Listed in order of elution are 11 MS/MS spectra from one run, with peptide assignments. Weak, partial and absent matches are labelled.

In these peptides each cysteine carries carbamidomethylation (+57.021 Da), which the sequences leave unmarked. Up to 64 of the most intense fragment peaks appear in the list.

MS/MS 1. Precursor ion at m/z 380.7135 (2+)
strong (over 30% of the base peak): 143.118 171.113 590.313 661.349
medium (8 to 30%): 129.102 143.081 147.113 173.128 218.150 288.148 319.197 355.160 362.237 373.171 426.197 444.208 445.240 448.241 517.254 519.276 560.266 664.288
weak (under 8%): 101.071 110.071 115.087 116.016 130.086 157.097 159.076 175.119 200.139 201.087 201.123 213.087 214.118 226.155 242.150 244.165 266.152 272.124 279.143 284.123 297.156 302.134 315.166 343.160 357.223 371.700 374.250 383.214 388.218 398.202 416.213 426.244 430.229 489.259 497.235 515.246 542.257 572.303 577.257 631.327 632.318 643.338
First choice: VAAAETAK (99%)
Theoretical neutral mass: 759.4127 Da
Measured neutral mass: 759.412 Da
Stretches of unproven order: none
What each peak is: 147.113 y(1), 218.150 y(2), 319.197 y(3), 448.241 y(4), 519.276 y(5), 590.313 y(6), 661.349 y(7), 171.113 b(2), 242.150 b(3), 129.102 y(1)-H2O, 130.086 y(1)-NH3, 200.139 y(2)-H2O, 201.123 y(2)-NH3, 430.229 y(4)-H2O, 572.303 y(6)-H2O, 643.338 y(7)-H2O, 143.118 a(2), 115.087 internal-AA-CO, 143.081 internal-AA, 201.087 internal-AE, 214.118 internal-AAA, 272.124 internal-AAE, 284.123 internal-AET-H2O, 302.134 internal-AET, 343.160 internal-AAAE
Apparently also in the isolation window: TVDGPSGK (2+), giving 373.171 b(4), 388.218 y(4), 445.240 y(5), 560.266 y(6)

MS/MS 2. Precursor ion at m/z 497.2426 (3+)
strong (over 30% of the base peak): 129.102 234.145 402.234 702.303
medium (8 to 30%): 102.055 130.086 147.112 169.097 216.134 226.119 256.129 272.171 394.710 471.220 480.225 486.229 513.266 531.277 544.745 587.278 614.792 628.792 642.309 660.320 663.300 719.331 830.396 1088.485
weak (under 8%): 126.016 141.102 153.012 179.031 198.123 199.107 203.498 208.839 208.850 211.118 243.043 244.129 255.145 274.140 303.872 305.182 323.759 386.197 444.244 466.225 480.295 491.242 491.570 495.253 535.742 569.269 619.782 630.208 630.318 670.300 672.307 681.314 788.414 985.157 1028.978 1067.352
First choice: AREETDKEEPASK (99%)
Theoretical neutral mass: 1488.7056 Da
Protein match: Lupus La protein (SSB, P05455)
Measured neutral mass: 1488.706 Da
Stretches of unproven order: A1-E4
What each peak is: 147.112 y(1), 234.145 y(2), 305.182 y(3), 402.234 y(4), 531.277 y(5), 660.320 y(6), 788.414 y(7), 394.710 y(7)(2+), 486.229 b(4), 587.278 b(5), 702.303 b(6), 830.396 b(7), 480.225 b(8)(2+), 1088.485 b(9), 544.745 b(9)(2+), 628.792 b(11)(2+), 672.307 b(12)(2+), 129.102 y(1)-H2O, 130.086 y(1)-NH3, 216.134 y(2)-H2O, 513.266 y(5)-H2O, 642.309 y(6)-H2O, 386.197 y(7)-NH3(2+), 211.118 b(2)-NH3, 569.269 b(5)-H2O, 471.220 b(8)-H2O(2+), 535.742 b(9)-H2O(2+), 619.782 b(11)-H2O(2+), 663.300 b(12)-H2O(2+), 491.242 precursor-H2O(3+), 491.570 precursor-NH3(3+), 141.102 internal-PA-CO, 169.097 internal-PA, 244.129 internal-DK, 256.129 internal-PAS, 102.055 imm(E)

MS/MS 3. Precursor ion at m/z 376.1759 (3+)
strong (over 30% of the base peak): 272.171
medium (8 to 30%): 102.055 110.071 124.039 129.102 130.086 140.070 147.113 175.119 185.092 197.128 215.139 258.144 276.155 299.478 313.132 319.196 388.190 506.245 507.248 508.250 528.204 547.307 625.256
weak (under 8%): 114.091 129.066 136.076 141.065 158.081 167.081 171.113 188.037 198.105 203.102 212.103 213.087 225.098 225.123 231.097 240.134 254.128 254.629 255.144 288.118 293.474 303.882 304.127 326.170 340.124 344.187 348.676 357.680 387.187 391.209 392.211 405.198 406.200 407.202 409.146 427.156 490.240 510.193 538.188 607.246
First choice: ETPTSHSDPR (50%); M(ox)TVCLETEK (5%)
More than one peptide fits the precursor and some of the fragments.
Measured neutral mass: 1125.506 Da
What each peak is under the best match: 175.119 y(1), 272.171 y(2), 299.478 y(8)(3+), 231.097 b(2), 255.144 y(2)-NH3, 490.240 y(9)-H2O(2+), 213.087 b(2)-H2O, 102.055 a(1), 203.102 a(2), 340.124 internal-HSD, 387.187 internal-TPTS, 427.156 internal-SHSD, 625.256 internal-PTSHSD, 110.071 imm(H)

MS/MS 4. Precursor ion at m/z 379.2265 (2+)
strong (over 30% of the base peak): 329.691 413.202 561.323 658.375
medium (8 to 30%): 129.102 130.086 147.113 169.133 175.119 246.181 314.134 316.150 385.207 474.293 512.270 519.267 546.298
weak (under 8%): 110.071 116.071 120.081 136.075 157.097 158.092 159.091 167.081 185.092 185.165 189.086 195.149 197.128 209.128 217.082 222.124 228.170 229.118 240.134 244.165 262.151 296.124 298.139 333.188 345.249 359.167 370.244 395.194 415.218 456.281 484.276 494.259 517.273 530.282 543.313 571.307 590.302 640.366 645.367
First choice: VPSEVVK (99%)
Theoretical neutral mass: 756.4382 Da
Protein match: Mitochondrial S-adenosylmethionine carrier protein (SLC25A26, Q70HW3)
Measured neutral mass: 756.438 Da
Stretches of unproven order: none
What each peak is: 147.113 y(1), 246.181 y(2), 345.249 y(3), 474.293 y(4), 561.323 y(5), 658.375 y(6), 329.691 y(6)(2+), 197.128 b(2), 413.202 b(4), 512.270 b(5), 129.102 y(1)-H2O, 130.086 y(1)-NH3, 228.170 y(2)-H2O, 456.281 y(4)-H2O, 543.313 y(5)-H2O, 640.366 y(6)-H2O, 395.194 b(4)-H2O, 494.259 b(5)-H2O, 169.133 a(2), 385.207 a(4), 484.276 a(5), 157.097 internal-PS-CO, 167.081 internal-PS-H2O, 185.092 internal-PS, 189.086 internal-SE-CO, 217.082 internal-SE, 229.118 internal-EV, 296.124 internal-PSE-H2O, 298.139 internal-SEV-H2O, 314.134 internal-PSE, 316.150 internal-SEV, 415.218 internal-SEVV

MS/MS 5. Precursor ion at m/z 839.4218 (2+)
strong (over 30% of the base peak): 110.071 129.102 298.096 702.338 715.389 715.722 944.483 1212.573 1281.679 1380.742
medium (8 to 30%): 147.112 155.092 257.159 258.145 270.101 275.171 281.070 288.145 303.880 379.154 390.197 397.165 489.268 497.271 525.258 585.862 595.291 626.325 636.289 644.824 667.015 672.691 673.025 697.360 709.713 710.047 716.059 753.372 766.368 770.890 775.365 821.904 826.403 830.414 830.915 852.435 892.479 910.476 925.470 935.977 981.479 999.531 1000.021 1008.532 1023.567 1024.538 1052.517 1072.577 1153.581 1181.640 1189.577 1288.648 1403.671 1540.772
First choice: HCVKEVVEAHVDQK (99%)
Theoretical neutral mass: 1676.8304 Da
Protein match: Glutamine amidotransferase-like class 1 domain-containing protein 3, mitochondrial (GATD3, P0DPI2)
Measured neutral mass: 1676.829 Da
Stretches of unproven order: none
What each peak is: 147.112 y(1), 275.171 y(2), 390.197 y(3), 489.268 y(4), 626.325 y(5), 697.360 y(6), 826.403 y(7), 925.470 y(8), 1024.538 y(9), 1153.581 y(10), 1281.679 y(11), 1380.742 y(12), 1540.772 y(13), 770.890 y(13)(2+), 298.096 b(2), 397.165 b(3), 525.258 b(4), 753.372 b(6), 852.435 b(7), 981.479 b(8), 1052.517 b(9), 1189.577 b(10), 595.291 b(10)(2+), 1288.648 b(11), 644.824 b(11)(2+), 1403.671 b(12), 702.338 b(12)(2+), 766.368 b(13)(2+), 129.102 y(1)-H2O, 257.159 y(2)-H2O, 258.145 y(2)-NH3, 379.154 b(3)-H2O, 636.289 b(5)-H2O, 270.101 a(2), 830.414 precursor-H2O(2+), 830.915 precursor-NH3(2+), 110.071 imm(H)

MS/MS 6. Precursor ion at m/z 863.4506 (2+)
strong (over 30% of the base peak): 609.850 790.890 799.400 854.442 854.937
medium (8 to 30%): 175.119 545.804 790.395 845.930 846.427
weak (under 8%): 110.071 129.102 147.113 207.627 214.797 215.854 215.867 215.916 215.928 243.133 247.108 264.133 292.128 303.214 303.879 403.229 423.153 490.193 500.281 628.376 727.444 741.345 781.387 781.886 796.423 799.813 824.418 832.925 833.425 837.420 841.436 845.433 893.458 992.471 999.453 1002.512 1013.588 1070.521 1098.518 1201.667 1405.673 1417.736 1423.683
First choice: QYTDSTFRVPVERK (90%)
Theoretical neutral mass: 1724.8846 Da
Protein match: Ceruloplasmin (CP, P00450)
Measured neutral mass: 1724.887 Da
Stretches of unproven order: Q1-Y2, T3-D4, S5-R8, P10-E12
What each peak is: 147.113 y(1), 303.214 y(2), 628.376 y(5), 727.444 y(6), 609.850 y(10)(2+), 292.128 b(2), 999.453 b(8), 1098.518 b(9), 1423.683 b(12), 790.395 b(13)(2+), 129.102 y(1)-H2O, 1013.588 y(8)-NH3, 1201.667 y(10)-NH3, 1417.736 y(12)-NH3, 490.193 b(4)-H2O, 1405.673 b(12)-H2O, 781.387 b(13)-H2O(2+), 781.886 b(13)-NH3(2+), 264.133 a(2), 1070.521 a(9), 854.442 precursor-H2O(2+), 854.937 precursor-NH3(2+), 790.890 b(13)(2+) isotope

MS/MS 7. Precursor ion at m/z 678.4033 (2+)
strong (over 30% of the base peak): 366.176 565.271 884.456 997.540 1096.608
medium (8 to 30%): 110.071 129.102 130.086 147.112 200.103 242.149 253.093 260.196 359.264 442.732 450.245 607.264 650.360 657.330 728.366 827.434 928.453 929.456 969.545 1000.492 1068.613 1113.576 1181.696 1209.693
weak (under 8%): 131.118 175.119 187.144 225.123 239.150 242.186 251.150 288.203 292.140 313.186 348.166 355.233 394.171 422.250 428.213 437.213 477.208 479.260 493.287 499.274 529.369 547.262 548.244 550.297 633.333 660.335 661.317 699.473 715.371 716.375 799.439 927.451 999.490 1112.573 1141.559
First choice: VRNATDAVGIVLK (99%)
Theoretical neutral mass: 1354.7932 Da
Protein match: Small ribosomal subunit protein mS29 (DAP3, P51398)
Measured neutral mass: 1354.792 Da
Stretches of unproven order: V1-D6
What each peak is: 147.112 y(1), 260.196 y(2), 359.264 y(3), 529.369 y(5), 699.473 y(7), 657.330 b(6), 728.366 b(7), 827.434 b(8), 884.456 b(9), 442.732 b(9)(2+), 997.540 b(10), 499.274 b(10)(2+), 1096.608 b(11), 1209.693 b(12), 129.102 y(1)-H2O, 130.086 y(1)-NH3, 242.186 y(2)-H2O, 239.150 b(2)-NH3, 799.439 a(8), 969.545 a(10), 1068.613 a(11), 1181.696 a(12)

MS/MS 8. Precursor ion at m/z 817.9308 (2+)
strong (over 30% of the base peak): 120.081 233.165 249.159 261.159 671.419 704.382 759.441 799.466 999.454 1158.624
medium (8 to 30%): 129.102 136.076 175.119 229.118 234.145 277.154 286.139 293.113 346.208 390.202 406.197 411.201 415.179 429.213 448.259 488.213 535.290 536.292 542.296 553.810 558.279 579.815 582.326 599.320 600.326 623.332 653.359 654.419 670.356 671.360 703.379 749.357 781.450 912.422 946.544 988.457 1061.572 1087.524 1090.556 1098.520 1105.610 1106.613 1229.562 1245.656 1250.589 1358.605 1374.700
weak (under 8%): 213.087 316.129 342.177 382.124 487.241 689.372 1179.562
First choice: FLESPDFQPSIAKR (99%)
Theoretical neutral mass: 1633.8464 Da
Protein match: Serine/threonine-protein phosphatase 2A 56 kDa regulatory subunit alpha isoform (PPP2R5A, Q15172)
Measured neutral mass: 1633.847 Da
Stretches of unproven order: F1-L2, F7-Q8, P9-K13
What each peak is: 175.119 y(1), 671.419 y(6), 946.544 y(8), 1061.572 y(9), 1158.624 y(10), 579.815 y(10)(2+), 1245.656 y(11), 623.332 y(11)(2+), 1374.700 y(12), 261.159 b(2), 390.202 b(3), 233.165 a(2), 213.087 internal-PD, 488.213 internal-PDFQ, 120.081 imm(F)
Apparently also in the isolation window: LYEMVSYCQNISK (2+), giving 234.145 y(2), 277.154 b(2), 406.197 b(3), 749.357 y(6), 912.422 y(7), 999.454 y(8), 1098.520 y(9), 1229.562 y(10), 1358.605 y(11)

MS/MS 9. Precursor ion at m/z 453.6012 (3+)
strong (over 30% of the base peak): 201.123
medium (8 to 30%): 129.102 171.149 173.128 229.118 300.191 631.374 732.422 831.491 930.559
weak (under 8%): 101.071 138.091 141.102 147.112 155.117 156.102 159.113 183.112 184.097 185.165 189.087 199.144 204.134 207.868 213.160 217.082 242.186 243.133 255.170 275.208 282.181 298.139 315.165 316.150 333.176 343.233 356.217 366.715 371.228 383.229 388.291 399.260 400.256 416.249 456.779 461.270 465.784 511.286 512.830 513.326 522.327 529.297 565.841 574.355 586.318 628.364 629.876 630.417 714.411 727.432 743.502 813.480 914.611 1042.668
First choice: DLSLVVTGLKEGK (99%)
Theoretical neutral mass: 1357.7817 Da
Protein match: Titin (TTN, Q8WZ42)
Measured neutral mass: 1357.782 Da
Stretches of unproven order: D1-L2
What each peak is: 147.112 y(1), 204.134 y(2), 333.176 y(3), 461.270 y(4), 574.355 y(5), 631.374 y(6), 732.422 y(7), 366.715 y(7)(2+), 831.491 y(8), 416.249 y(8)(2+), 930.559 y(9), 465.784 y(9)(2+), 522.327 y(10)(2+), 565.841 y(11)(2+), 229.118 b(2), 316.150 b(3), 129.102 y(1)-H2O, 315.165 y(3)-H2O, 714.411 y(7)-H2O, 813.480 y(8)-H2O, 456.779 y(9)-H2O(2+), 298.139 b(3)-H2O, 201.123 a(2), 171.149 internal-VV-CO, 185.165 internal-LV-CO, 199.144 internal-VV, 213.160 internal-LV, 242.186 internal-LK, 282.181 internal-SLV-H2O, 300.191 internal-SLV, 371.228 internal-LKE, 399.260 internal-SLVV, 400.256 internal-TGLK

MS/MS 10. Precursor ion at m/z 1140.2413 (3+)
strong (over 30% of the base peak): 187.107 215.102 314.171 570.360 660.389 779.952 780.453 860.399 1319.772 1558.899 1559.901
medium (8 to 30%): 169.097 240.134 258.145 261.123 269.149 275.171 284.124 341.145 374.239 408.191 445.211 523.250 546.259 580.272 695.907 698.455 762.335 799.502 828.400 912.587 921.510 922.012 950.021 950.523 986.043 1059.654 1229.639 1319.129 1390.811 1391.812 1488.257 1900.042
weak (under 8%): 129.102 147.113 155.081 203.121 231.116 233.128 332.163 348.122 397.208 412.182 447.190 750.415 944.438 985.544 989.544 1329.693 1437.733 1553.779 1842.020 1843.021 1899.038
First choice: DVVMTDTSLTEEQAGPGEPAAPYFITKPVVQK (99%)
Theoretical neutral mass: 3417.7014 Da
Protein match: Titin (TTN, Q8WZ42)
Measured neutral mass: 3417.702 Da
Stretches of unproven order: D1-V2, D6-T7, S8-Q13, P16-E18, P19-A20, P22-Y23, P28-V29
What each peak is: 147.113 y(1), 275.171 y(2), 374.239 y(3), 570.360 y(5), 698.455 y(6), 799.502 y(7), 912.587 y(8), 1059.654 y(9), 1319.772 y(11), 660.389 y(11)(2+), 1390.811 y(12), 695.907 y(12)(2+), 1558.899 y(14), 779.952 y(14)(2+), 1842.020 y(17), 921.510 y(17)(2+), 1899.038 y(18), 950.021 y(18)(2+), 985.544 y(19)(2+), 215.102 b(2), 314.171 b(3), 445.211 b(4), 546.259 b(5), 762.335 b(7), 129.102 y(1)-H2O, 258.145 y(2)-NH3, 944.438 b(9)-H2O, 187.107 a(2), 155.081 internal-GP, 169.097 internal-PA, 203.121 internal-VM-CO, 231.116 internal-VM, 233.128 internal-PY-CO, 240.134 internal-PAA, 261.123 internal-PY, 284.124 internal-PGE, 332.163 internal-VMT, 341.145 internal-GPGE, 348.122 internal-MTD, 408.191 internal-PYF, 447.190 internal-VMTD, 523.250 internal-PGEPAA, 750.415 internal-PYFITK, 780.453 y(14)(2+) isotope, 922.012 y(17)(2+) isotope, 950.523 y(18)(2+) isotope, 986.043 y(19)(2+) isotope, 1391.812 y(12) isotope, 1559.901 y(14) isotope, 1843.021 y(17) isotope, 1900.042 y(18) isotope

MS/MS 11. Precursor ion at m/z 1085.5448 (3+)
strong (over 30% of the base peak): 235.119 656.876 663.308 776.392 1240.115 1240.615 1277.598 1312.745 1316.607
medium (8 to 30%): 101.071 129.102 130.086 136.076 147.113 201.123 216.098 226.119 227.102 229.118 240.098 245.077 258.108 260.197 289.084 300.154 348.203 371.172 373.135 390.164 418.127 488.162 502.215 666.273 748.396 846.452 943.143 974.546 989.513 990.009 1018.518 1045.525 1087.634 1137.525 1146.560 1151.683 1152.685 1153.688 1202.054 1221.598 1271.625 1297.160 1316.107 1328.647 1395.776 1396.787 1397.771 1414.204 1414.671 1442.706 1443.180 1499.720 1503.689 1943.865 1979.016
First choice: DIAEPHIPCLMPEYFEPQIKDISEAALK (90%)
Theoretical neutral mass: 3253.6039 Da
Protein match: Small ribosomal subunit protein mS39 (PTCD3, Q96EY7)
Measured neutral mass: 3253.613 Da
Stretches of unproven order: D1-I2, E4-H6, P8-L10, P12-E13, Y14-E16, P17-Q18, D21-A26
What each peak is: 147.113 y(1), 260.197 y(2), 846.452 y(8), 974.546 y(9), 1087.634 y(10), 1312.745 y(12), 656.876 y(12)(2+), 989.513 y(17)(2+), 1240.115 y(21)(2+), 229.118 b(2), 300.154 b(3), 663.308 b(6), 776.392 b(7), 1146.560 b(10), 1277.598 b(11), 1503.689 b(13), 129.102 y(1)-H2O, 130.086 y(1)-NH3, 201.123 a(2), 748.396 a(7), 348.203 internal-PHI, 371.172 internal-IPC, 390.164 internal-PEY, 502.215 internal-PCLM, 666.273 internal-PEYFE, 101.071 imm(Q), 136.076 imm(Y), 990.009 y(17)(2+) isotope

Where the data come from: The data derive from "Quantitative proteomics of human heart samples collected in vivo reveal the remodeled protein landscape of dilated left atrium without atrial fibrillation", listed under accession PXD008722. Sample species: Homo sapiens. Recorded for this sample: material: right atrium biopsy; clinical group: mitral valve regurgitation; fraction: 2. Protein digestion was performed with trypsin. Mass spectrometer Q Exactive, fragmentation HCD.